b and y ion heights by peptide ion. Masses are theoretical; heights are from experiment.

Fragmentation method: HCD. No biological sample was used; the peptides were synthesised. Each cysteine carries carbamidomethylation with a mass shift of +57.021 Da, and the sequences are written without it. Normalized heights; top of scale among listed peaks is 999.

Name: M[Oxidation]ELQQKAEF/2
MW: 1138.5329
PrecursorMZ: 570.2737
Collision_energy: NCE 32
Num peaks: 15
166.086 968 y1
277.085 999 b2
295.129 157 y2
387.694 156 b6++
390.169 946 b3
423.213 159 b7++
487.734 226 b8++
494.261 608 y4
518.228 190 b4
622.320 341 y5
646.286 302 b5
750.378 338 y6
845.419 370 b7
863.462 428 y7
974.461 321 b8

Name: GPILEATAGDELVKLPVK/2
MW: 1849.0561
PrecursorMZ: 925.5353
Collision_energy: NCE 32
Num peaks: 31
147.113 247 y1
155.081 638 b2
246.181 54 y2
268.166 865 b3
343.234 999 y3
381.250 255 b4
456.318 341 y4
510.292 361 b5
584.413 341 y5
670.893 48 y13++
682.377 118 b7
683.481 87 y6
735.414 213 y14++
753.414 63 b8
754.422 41 b15++
791.956 219 y15++
796.565 69 y7
852.483 45 b17++
897.025 51 y17++
1040.635 69 y9
1054.505 205 b11
1097.656 625 y10
1167.589 63 b12
1168.694 477 y11
1266.658 92 b13
1269.741 536 y12
1394.753 33 b14
1469.821 460 y14
1507.837 203 b15
1582.905 209 y15
1695.989 31 y16

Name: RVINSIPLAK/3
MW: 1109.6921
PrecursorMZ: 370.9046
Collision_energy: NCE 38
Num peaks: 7
147.113 999 y1
218.150 844 y2
256.177 374 b2
331.234 279 y3
428.287 522 y4
483.304 525 b4
570.336 438 b5

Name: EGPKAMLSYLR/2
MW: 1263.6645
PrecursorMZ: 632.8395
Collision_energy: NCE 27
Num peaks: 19
175.119 106 y1
284.124 11 b3
288.203 16 y2
412.219 56 b4
451.266 38 y3
483.256 78 b5
491.281 43 y8++
538.298 185 y4
539.807 469 y9++
568.318 999 y10++
614.297 49 b6
651.382 221 y5
727.381 41 b7
782.423 519 y6
853.460 624 y7
977.476 20 b9
981.555 101 y8
1078.608 12 y9
1090.560 32 b10

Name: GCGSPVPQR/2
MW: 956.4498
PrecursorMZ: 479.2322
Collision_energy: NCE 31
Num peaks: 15
175.119 60 y1
218.059 275 b2
275.081 71 b3
298.679 40 y5++
303.178 14 y2
342.195 3 y6++
362.113 68 b4
400.230 478 y3
450.721 8 y8++
459.166 6 b5
499.299 41 y4
558.234 22 b6
596.352 999 y5
683.383 126 y6
740.405 678 y7

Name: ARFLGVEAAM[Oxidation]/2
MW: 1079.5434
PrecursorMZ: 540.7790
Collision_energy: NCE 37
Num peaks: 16
166.053 999 y1
228.146 47 b2
237.090 372 y2
273.163 3 b5++
308.127 44 y3
322.698 12 b6++
375.214 31 b3
387.219 15 b7++
422.737 4 b8++
437.170 6 y4
488.298 45 b4
545.319 139 b5
644.388 192 b6
773.430 643 b7
844.468 278 b8
915.505 143 b9

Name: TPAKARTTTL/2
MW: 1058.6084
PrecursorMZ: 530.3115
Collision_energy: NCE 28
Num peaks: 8
199.108 196 b2
270.145 185 b3
431.261 259 y8++
464.764 255 b9++
479.788 999 y9++
662.383 459 y6
790.478 308 y7
861.515 504 y8